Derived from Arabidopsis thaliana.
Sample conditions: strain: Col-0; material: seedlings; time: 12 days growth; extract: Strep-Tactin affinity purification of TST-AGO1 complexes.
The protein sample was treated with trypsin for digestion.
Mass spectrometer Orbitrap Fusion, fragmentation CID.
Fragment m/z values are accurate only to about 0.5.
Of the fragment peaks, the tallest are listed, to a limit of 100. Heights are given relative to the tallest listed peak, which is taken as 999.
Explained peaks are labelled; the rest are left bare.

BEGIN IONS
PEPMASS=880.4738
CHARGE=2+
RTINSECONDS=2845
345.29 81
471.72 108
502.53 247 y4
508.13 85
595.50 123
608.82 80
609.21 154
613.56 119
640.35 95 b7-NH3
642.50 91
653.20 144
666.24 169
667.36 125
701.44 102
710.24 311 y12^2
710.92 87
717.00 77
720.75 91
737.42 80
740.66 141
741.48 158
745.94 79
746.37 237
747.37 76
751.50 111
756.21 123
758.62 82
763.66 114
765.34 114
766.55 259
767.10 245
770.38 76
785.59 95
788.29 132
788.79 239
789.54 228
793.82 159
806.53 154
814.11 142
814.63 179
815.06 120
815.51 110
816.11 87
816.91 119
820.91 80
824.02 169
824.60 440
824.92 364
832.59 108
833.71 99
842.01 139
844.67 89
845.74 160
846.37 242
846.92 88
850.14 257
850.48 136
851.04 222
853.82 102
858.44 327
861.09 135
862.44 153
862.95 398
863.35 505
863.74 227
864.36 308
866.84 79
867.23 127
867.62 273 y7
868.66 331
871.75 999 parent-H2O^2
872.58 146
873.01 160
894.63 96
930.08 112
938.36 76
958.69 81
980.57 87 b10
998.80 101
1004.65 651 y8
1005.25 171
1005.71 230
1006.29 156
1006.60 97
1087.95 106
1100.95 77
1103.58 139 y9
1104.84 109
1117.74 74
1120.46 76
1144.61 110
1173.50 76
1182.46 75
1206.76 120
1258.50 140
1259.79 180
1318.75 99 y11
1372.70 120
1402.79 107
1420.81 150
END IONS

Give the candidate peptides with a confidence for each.
LAGVTNTVHSYDILTR
Confidence in the match: 99%